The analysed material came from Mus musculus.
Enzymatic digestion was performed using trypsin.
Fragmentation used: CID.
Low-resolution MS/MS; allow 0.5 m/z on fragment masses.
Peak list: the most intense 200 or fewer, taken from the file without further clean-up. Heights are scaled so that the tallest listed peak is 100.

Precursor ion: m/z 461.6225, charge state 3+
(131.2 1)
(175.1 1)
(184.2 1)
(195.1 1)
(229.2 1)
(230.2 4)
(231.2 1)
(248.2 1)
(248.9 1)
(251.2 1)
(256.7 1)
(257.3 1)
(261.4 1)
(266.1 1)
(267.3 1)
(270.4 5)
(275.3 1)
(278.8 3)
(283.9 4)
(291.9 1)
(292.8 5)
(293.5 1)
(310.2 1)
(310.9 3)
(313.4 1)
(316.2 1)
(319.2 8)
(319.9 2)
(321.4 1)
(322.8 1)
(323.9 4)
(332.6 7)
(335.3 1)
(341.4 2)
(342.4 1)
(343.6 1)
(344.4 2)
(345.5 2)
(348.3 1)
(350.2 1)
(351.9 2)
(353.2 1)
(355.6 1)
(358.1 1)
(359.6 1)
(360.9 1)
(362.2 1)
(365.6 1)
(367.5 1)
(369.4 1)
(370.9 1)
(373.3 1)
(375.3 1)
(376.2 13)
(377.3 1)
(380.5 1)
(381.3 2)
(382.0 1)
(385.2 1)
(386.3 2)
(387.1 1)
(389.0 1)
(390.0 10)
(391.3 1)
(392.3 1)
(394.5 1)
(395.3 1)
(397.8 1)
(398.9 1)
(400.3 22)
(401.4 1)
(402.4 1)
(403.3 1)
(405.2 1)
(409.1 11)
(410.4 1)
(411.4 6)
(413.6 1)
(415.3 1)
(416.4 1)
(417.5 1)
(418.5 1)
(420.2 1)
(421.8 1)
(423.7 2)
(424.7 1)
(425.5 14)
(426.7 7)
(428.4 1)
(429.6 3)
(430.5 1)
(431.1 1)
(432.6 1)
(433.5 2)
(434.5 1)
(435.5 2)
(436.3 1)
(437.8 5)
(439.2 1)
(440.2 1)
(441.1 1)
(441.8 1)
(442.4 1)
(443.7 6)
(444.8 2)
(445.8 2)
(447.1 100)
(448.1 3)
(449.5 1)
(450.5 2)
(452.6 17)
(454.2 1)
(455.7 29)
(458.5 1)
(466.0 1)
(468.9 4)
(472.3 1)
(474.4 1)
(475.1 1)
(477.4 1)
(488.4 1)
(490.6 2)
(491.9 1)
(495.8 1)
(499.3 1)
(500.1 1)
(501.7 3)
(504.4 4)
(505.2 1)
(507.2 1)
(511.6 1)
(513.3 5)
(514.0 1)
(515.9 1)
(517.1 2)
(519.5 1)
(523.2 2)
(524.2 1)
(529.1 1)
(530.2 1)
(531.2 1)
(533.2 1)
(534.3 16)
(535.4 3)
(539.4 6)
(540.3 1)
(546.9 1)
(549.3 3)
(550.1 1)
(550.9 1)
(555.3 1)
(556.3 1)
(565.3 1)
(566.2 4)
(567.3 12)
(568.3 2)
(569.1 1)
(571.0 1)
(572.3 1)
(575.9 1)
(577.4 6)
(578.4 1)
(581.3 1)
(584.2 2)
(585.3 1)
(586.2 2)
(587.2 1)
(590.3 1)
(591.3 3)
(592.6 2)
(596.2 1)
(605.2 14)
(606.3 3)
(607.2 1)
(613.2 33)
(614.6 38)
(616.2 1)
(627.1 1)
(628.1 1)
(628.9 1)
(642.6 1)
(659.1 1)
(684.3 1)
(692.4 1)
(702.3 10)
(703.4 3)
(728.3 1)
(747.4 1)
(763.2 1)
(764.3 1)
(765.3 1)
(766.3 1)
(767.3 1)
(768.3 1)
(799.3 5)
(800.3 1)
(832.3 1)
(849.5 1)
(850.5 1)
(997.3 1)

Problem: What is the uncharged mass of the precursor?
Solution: 1381.846 Da, found by subtracting 1.00728 from the m/z and multiplying the difference by 3.

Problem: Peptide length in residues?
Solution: It has 9 residues.

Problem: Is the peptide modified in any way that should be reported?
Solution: Yes, it has a TMT 6/10/11-plex tag on the N-terminus and a TMT 6/10/11-plex tag on K9.

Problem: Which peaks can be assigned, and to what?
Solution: [(376.2, "y1 +K(tmt)"), (447.1, "y2 +A"), (534.3, "y3 +S"), (605.2, "y4 +A"), (702.3, "y5 +P"), (351.9, "y5²⁺"), (799.3, "y6 +P"), (400.3, "y6²⁺"), (386.3, "b1 +(tmt)-R"), (390.0, "b5²⁺"), (425.5, "b6²⁺ +A"), (468.9, "b7²⁺ +S"), (504.4, "b8²⁺ +A"), (566.2, "b3-H2O"), (567.3, "b3-NH3"), (455.7, "parent-H2O³⁺"), (377.3, "y1 M+1"), (448.1, "y2 M+1"), (535.4, "y3 M+1"), (568.3, "b3-NH3 M+1"), (606.3, "y4 M+1"), (703.4, "y5 M+1"), (800.3, "y6 M+1")]

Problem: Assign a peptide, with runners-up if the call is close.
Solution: (tmt)-RPTPPASAK(tmt)
Confidence: almost certain

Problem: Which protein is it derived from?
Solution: Voltage-dependent L-type calcium channel subunit beta-1 (Cacnb1, Q8R3Z5), residues 203 to 211.